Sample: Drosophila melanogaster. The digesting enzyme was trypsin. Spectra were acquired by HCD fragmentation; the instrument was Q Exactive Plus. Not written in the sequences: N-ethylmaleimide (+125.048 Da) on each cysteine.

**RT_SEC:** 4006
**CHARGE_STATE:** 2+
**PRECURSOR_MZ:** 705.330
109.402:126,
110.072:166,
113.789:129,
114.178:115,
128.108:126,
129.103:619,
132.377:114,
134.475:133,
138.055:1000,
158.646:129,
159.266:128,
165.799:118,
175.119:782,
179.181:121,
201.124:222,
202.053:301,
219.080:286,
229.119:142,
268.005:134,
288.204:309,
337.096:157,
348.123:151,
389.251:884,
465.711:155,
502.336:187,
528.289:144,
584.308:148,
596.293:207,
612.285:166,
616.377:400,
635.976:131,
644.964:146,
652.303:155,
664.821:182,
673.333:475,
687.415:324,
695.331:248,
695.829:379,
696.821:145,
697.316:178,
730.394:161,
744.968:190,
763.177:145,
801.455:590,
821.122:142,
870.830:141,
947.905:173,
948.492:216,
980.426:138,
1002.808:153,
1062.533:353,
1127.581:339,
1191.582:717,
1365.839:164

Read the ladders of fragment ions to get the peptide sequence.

The neutral mass is 1408.645 Da for the 2+ precursor at m/z 705.330.

y series, read from the C-terminus, beginning at water plus a proton (19.018):
y1 175.119: +156.101 = R
y2 288.204: +113.085 = L/I
y3 389.251: +101.047 = T
y4 502.336: +113.085 = L/I
y5 616.377: +114.041 = N
y6 687.415: +71.038 = A
y7 801.455: +114.040 = N
y8 948.492: +147.037 = M(+15.99)
y9 1062.533: +114.041 = N
y10 1191.582: +129.049 = E
Beyond the last y ion, up to the whole peptide (MH+): 218.07 = possibly A + M(+15.99), or M + S (order not shown)

b series read N-terminus first; origin at a proton (1.007):
b2 219.080: +218.073 = possibly A + M(+15.99), or M + S (order not shown)
b3 348.123: +129.043 = E

These singly charged ions give only part of the sequence: (218.073 Da)ENM(ox)NANLTLR. Leu and Ile weigh the same, so both are written L.

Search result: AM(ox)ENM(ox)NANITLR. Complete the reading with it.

AM(ox) weighs 218.073, for the gap of 218.073.
Peptide mass: 1408.644 Da (calculated).

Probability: 99%
Fragment assignments:
y1: 175.119
b2: 219.080
y2: 288.204
b3: 348.123
y3: 389.251
y4: 502.336
y10^2+: 596.293
y5: 616.377
p-CH4SO^2+: 673.333
y6: 687.415
p-NH3^2+: 696.821
y7: 801.455
y8: 948.492
y9: 1062.533
y10-CH4SO: 1127.581
y10: 1191.582